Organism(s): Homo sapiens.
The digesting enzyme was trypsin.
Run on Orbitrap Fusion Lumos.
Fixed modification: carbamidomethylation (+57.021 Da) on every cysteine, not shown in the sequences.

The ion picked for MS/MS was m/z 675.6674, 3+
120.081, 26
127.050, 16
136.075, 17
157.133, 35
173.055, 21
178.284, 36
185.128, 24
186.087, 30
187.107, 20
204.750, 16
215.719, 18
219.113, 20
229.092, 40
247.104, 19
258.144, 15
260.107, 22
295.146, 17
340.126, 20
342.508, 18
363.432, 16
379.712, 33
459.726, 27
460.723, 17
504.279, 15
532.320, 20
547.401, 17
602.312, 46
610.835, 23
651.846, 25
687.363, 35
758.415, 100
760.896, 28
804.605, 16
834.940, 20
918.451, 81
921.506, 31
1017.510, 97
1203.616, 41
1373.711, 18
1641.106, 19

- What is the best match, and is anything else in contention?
  * GDGQFFAVSVVCPETGARK	almost certain

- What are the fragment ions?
  120.081	Imm-F
173.055	b2
186.087	int(GQ)
187.107	int(VS)
219.113	int(FA)
258.144	int(AVS)
260.107	int(VC)
295.146	int(FF)
340.126	b4-H2O
379.712	y7++
459.726	y8++
532.320	y5
602.312	y11++
651.846	y12++
687.363	y13++
758.415	y7
760.896	y14++
918.451	y8
1017.510	y9
1203.616	y11
1373.711	y13